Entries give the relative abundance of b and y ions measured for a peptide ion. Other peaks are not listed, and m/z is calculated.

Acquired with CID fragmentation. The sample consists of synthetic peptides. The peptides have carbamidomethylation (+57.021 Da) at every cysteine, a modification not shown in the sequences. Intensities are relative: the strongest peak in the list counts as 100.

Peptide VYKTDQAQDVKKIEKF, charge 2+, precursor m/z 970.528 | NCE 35
mz 294.181 abund 3 "y2"
mz 391.234 abund 1 "b3"
mz 423.224 abund 2 "y3"
mz 492.282 abund 3 "b4"
mz 536.308 abund 5 "y4"
mz 607.309 abund 16 "b5"
mz 664.403 abund 11 "y5"
mz 735.367 abund 4 "b6"
mz 759.420 abund 12 "b13++"
mz 775.415 abund 4 "y13++"
mz 792.498 abund 8 "y6"
mz 806.404 abund 8 "b7"
mz 823.941 abund 33 "b14++"
mz 839.462 abund 19 "y14++"
mz 887.989 abund 100 "b15++"
mz 891.566 abund 20 "y7"
mz 920.994 abund 6 "y15++"
mz 934.463 abund 4 "b8"
mz 1006.593 abund 3 "y8"
mz 1049.490 abund 20 "b9"
mz 1134.652 abund 3 "y9"
mz 1148.558 abund 9 "b10"
mz 1205.689 abund 7 "y10"
mz 1276.653 abund 10 "b11"
mz 1333.747 abund 11 "y11"
mz 1404.748 abund 11 "b12"
mz 1448.774 abund 6 "y12"
mz 1517.832 abund 9 "b13"
mz 1549.822 abund 4 "y13"
mz 1646.875 abund 8 "b14"

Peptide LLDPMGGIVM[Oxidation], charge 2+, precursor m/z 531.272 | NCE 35
mz 166.053 abund 50 "y1"
mz 227.175 abund 5 "b2"
mz 265.122 abund 45 "y2"
mz 342.202 abund 50 "b3"
mz 378.206 abund 18 "y3"
mz 435.227 abund 27 "y4"
mz 439.255 abund 23 "b4"
mz 492.249 abund 100 "y5"
mz 570.296 abund 32 "b5"
mz 623.289 abund 5 "y6"
mz 627.317 abund 18 "b6"
mz 684.339 abund 23 "b7"
mz 720.342 abund 55 "y7"
mz 797.423 abund 55 "b8"
mz 835.369 abund 14 "y8"
mz 896.491 abund 68 "b9"

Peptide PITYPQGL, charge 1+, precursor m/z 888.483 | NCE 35
mz 312.192 abund 3 "b3"
mz 317.182 abund 1 "y3"
mz 414.235 abund 100 "y4"
mz 475.255 abund 9 "b4"
mz 572.308 abund 1 "b5"
mz 577.298 abund 24 "y5"
mz 678.346 abund 10 "y6"
mz 700.366 abund 12 "b6"
mz 757.388 abund 13 "b7"
mz 791.430 abund 1 "y7"

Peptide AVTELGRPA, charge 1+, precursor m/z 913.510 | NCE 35
mz 400.230 abund 2 "y4"
mz 401.203 abund 4 "b4"
mz 513.314 abund 23 "y5"
mz 514.287 abund 7 "b5"
mz 571.309 abund 3 "b6"
mz 642.357 abund 2 "y6"
mz 727.410 abund 100 "b7"
mz 743.405 abund 2 "y7"
mz 824.462 abund 18 "b8"
mz 842.473 abund 31 "y8"

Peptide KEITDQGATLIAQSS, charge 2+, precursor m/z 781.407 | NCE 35
mz 258.145 abund 2 "b2"
mz 321.140 abund 3 "y3"
mz 371.229 abund 5 "b3"
mz 392.178 abund 12 "y4"
mz 472.277 abund 3 "b4"
mz 505.262 abund 13 "y5"
mz 529.280 abund 3 "b10++"
mz 585.822 abund 12 "b11++"
mz 587.304 abund 7 "b5"
mz 618.346 abund 8 "y6"
mz 621.340 abund 11 "b12++"
mz 685.370 abund 36 "b13++"
mz 715.362 abund 17 "b6"
mz 719.393 abund 23 "y7"
mz 728.886 abund 100 "b14++"
mz 772.384 abund 67 "b7"
mz 843.421 abund 19 "b8"
mz 847.452 abund 10 "y9"
mz 944.468 abund 17 "b9"
mz 975.511 abund 7 "y10"
mz 1057.552 abund 27 "b10"
mz 1090.537 abund 2 "y11"
mz 1170.636 abund 77 "b11"
mz 1191.585 abund 18 "y12"
mz 1241.674 abund 18 "b12"
mz 1304.669 abund 2 "y13"
mz 1369.732 abund 5 "b13"
mz 1433.712 abund 4 "y14"

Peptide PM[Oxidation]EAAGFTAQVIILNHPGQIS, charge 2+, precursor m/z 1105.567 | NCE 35
mz 374.138 abund 7 "b3"
mz 445.175 abund 11 "b4"
mz 501.267 abund 34 "y5"
mz 516.212 abund 10 "b5"
mz 573.234 abund 5 "b6"
mz 638.326 abund 22 "y6"
mz 720.302 abund 16 "b7"
mz 752.369 abund 32 "y7"
mz 821.350 abund 7 "b8"
mz 847.965 abund 4 "y16++"
mz 855.438 abund 3 "b16++"
mz 865.453 abund 79 "y8"
mz 883.483 abund 2 "y17++"
mz 892.387 abund 8 "b9"
mz 903.964 abund 10 "b17++"
mz 919.002 abund 3 "y18++"
mz 932.475 abund 4 "b18++"
mz 978.537 abund 100 "y9"
mz 983.523 abund 3 "y19++"
mz 996.504 abund 18 "b19++"
mz 1020.445 abund 29 "b10"
mz 1053.046 abund 74 "b20++"
mz 1057.041 abund 14 "y20++"
mz 1091.621 abund 32 "y10"
mz 1119.514 abund 14 "b11"
mz 1190.689 abund 36 "y11"
mz 1232.598 abund 32 "b12"
mz 1318.748 abund 29 "y12"
mz 1345.682 abund 39 "b13"
mz 1389.785 abund 32 "y13"
mz 1458.766 abund 19 "b14"
mz 1490.833 abund 57 "y14"
mz 1572.809 abund 13 "b15"
mz 1637.901 abund 14 "y15"
mz 1694.922 abund 36 "y16"
mz 1709.868 abund 36 "b16"
mz 1765.960 abund 19 "y17"
mz 1836.997 abund 5 "y18"
mz 1966.039 abund 4 "y19"

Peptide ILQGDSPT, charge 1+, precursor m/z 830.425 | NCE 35
mz 304.150 abund 2 "y3"
mz 355.234 abund 14 "b3"
mz 412.255 abund 4 "b4"
mz 476.199 abund 5 "y5"
mz 527.282 abund 23 "b5"
mz 604.257 abund 72 "y6"
mz 614.314 abund 100 "b6"
mz 711.367 abund 8 "b7"
mz 717.341 abund 4 "y7"

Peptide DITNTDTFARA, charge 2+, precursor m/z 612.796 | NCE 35
mz 229.118 abund 9 "b2"
mz 246.156 abund 8 "y2"
mz 283.158 abund 1 "y5++"
mz 317.193 abund 11 "y3"
mz 330.166 abund 9 "b3"
mz 444.209 abund 6 "b4"
mz 448.217 abund 1 "y8++"
mz 464.262 abund 14 "y4"
mz 498.741 abund 74 "y9++"
mz 545.257 abund 24 "b5"
mz 555.283 abund 16 "y10++"
mz 565.309 abund 32 "y5"
mz 568.273 abund 100 "b10++"
mz 660.284 abund 8 "b6"
mz 680.336 abund 19 "y6"
mz 761.331 abund 8 "b7"
mz 781.384 abund 24 "y7"
mz 895.427 abund 27 "y8"
mz 908.400 abund 10 "b8"
mz 979.437 abund 16 "b9"
mz 996.474 abund 46 "y9"

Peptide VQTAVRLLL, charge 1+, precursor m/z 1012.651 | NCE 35
mz 329.182 abund 3 "b3"
mz 400.219 abund 8 "b4"
mz 499.287 abund 8 "b5"
mz 514.371 abund 12 "y4"
mz 613.440 abund 9 "y5"
mz 655.389 abund 100 "b6"
mz 684.477 abund 18 "y6"
mz 768.473 abund 38 "b7"
mz 785.524 abund 15 "y7"
mz 881.557 abund 78 "b8"
mz 913.583 abund 2 "y8"

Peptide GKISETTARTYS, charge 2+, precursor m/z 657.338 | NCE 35
mz 269.113 abund 2 "y2"
mz 299.208 abund 8 "b3"
mz 359.193 abund 3 "b7++"
mz 370.161 abund 2 "y3"
mz 386.240 abund 6 "b4"
mz 394.711 abund 1 "b8++"
mz 464.722 abund 2 "y8++"
mz 472.762 abund 15 "b9++"
mz 515.282 abund 12 "b5"
mz 523.285 abund 12 "b10++"
mz 526.262 abund 17 "y4"
mz 564.780 abund 24 "y10++"
mz 597.299 abund 9 "y5"
mz 604.817 abund 100 "b11++"
mz 616.330 abund 17 "b6"
mz 628.828 abund 31 "y11++"
mz 698.347 abund 15 "y6"
mz 717.378 abund 2 "b7"
mz 788.415 abund 3 "b8"
mz 799.394 abund 36 "y7"
mz 928.437 abund 18 "y8"
mz 944.516 abund 18 "b9"
mz 1015.469 abund 39 "y9"
mz 1045.564 abund 3 "b10"
mz 1128.553 abund 49 "y10"

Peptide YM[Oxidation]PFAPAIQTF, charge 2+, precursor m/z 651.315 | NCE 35
mz 267.134 abund 14 "y2"
mz 311.106 abund 18 "b2"
mz 395.193 abund 22 "y3"
mz 408.159 abund 2 "b3"
mz 508.277 abund 6 "y4"
mz 555.227 abund 37 "b4"
mz 579.314 abund 2 "y5"
mz 626.264 abund 95 "b5"
mz 676.366 abund 100 "y6"
mz 723.317 abund 3 "b6"
mz 747.404 abund 35 "y7"
mz 794.354 abund 14 "b7"
mz 894.472 abund 3 "y8"
mz 907.438 abund 44 "b8"
mz 991.525 abund 3 "y9"
mz 1035.497 abund 21 "b9"
mz 1136.544 abund 6 "b10"